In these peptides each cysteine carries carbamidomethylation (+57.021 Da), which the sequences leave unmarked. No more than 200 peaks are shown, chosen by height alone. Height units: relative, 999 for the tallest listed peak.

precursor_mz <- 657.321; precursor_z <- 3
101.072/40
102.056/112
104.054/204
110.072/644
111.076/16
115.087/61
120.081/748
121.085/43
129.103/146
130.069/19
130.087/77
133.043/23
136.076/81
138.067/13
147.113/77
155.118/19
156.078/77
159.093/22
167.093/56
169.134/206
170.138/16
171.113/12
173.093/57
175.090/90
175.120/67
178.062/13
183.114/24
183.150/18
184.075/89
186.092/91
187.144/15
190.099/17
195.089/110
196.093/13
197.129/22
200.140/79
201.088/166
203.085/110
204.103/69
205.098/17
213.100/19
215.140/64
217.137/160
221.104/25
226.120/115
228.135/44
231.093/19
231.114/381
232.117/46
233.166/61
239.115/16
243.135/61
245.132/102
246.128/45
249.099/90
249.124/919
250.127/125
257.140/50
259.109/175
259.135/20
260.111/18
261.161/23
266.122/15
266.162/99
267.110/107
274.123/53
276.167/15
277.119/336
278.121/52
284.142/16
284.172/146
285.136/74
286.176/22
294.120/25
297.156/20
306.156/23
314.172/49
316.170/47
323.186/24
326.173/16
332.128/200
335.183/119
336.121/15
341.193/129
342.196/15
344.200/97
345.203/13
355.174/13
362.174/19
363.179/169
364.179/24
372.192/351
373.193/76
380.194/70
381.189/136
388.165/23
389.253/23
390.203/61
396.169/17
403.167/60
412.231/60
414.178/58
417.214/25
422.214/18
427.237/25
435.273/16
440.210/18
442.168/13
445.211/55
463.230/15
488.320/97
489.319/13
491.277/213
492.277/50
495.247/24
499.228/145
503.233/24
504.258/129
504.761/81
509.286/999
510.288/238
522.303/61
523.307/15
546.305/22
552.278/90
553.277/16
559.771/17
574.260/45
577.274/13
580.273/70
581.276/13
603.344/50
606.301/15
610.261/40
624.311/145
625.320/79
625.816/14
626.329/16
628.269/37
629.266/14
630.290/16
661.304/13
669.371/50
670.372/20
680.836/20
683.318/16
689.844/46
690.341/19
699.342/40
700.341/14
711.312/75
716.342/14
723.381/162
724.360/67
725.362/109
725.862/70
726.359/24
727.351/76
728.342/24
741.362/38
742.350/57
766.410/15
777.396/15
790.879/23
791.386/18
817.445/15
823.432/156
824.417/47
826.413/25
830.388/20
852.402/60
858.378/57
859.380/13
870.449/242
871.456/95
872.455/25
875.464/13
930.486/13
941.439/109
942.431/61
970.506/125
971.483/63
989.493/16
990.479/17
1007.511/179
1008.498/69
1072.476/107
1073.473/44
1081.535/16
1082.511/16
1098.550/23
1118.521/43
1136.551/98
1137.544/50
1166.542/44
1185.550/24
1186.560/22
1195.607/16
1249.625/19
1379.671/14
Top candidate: EFLMAEIEHFVDPAGHK
How sure: 0.99
Chemical formula: C90H132N22O26S | Theoretical neutral mass: 1968.9404 Da | Explained intensity: 66% | Bond coverage: 15 of 16 | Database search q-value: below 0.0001 | Protein: glycine--tRNA ligase (NCU00405, Q7RYQ5) | Position in protein: 336-352
Peak labels: 102.06 (a1); 104.05 (imm(M)); 110.07 (imm(H)); 111.08 (imm(H) M+1); 120.08 (imm(F)); 121.09 (imm(F) M+1); 129.10 (y1-H2O); 130.09 (y1-NH3); 147.11 (y1); 167.09 (internal GH-CO); 173.09 (internal AE-CO); 175.09 (internal MA-CO); 195.09 (internal GH); 196.09 (internal GH M+1); 201.09 (internal AE); 203.09 (internal MA); 215.14 (internal EI-CO); 217.14 (internal LM-CO); 226.12 (internal PAG); 233.17 (internal FL-CO); 239.12 (internal EH-CO); 243.14 (internal EI); 245.13 (internal LM); 249.10 (internal EH-H2O); 249.12 (a2); 250.13 (a2 M+1); 257.14 (internal HF-CO); 259.11 (b2-H2O); 260.11 (b2-H2O M+1); 261.16 (internal FL); 266.16 (y2-H2O); 267.11 (internal EH); 277.12 (b2); 278.12 (b2 M+1); 284.17 (y2); 285.14 (internal HF); 314.17 (internal AEI); 316.17 (internal LMA); 323.19 (y3-H2O); 332.13 (internal MAE); 341.19 (y3); 342.20 (y3 M+1); 362.17 (internal FVD); 363.18 (internal PAGH); 364.18 (internal PAGH M+1); 372.19 (b3-H2O); 373.19 (b3-H2O M+1); 380.19 (internal IEH); 390.20 (b3); 396.17 (internal EHF-H2O); 412.23 (y4); 414.18 (internal EHF); 445.21 (internal LMAE); 495.25 (y9-H2O(2+)); 499.23 (internal HFVD); 503.23 (b4-H2O); 504.26 (y9(2+)); 504.76 (y9(2+) M+1); 509.29 (y5); 510.29 (y5 M+1); 559.77 (y10-H2O(2+)); 606.30 (y6-H2O); 624.31 (y6); 625.32 (y6 M+1); 626.33 (y6 M+2); 680.84 (y12-H2O(2+)); 689.84 (y12(2+)); 690.34 (y12(2+) M+1); 723.38 (y7); 725.36 (y13(2+)); 725.86 (y13(2+) M+1); 726.36 (y13(2+) M+2); 790.88 (y14(2+)); 791.39 (y14(2+) M+1); 870.45 (y8); 871.46 (y8 M+1); 872.46 (y8 M+2); 989.49 (y9-H2O); 990.48 (y9-NH3); 1007.51 (y9); 1136.55 (y10); 1249.63 (y11)

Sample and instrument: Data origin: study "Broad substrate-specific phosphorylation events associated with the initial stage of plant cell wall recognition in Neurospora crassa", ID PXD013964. The sample was taken from Neurospora crassa. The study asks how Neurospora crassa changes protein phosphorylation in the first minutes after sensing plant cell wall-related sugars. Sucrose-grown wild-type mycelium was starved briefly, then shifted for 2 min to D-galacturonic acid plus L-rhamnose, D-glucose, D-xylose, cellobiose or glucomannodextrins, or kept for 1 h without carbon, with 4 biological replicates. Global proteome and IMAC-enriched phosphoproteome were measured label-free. Recorded for this sample: strain: FGSC 2489; genotype: wild type; medium: Vogel's salts, pre-grown on 2% sucrose; treatment: D-xylose; dose: 2 mM; time: 2 minute. The protease here was trypsin. The measurements were made on Q Exactive.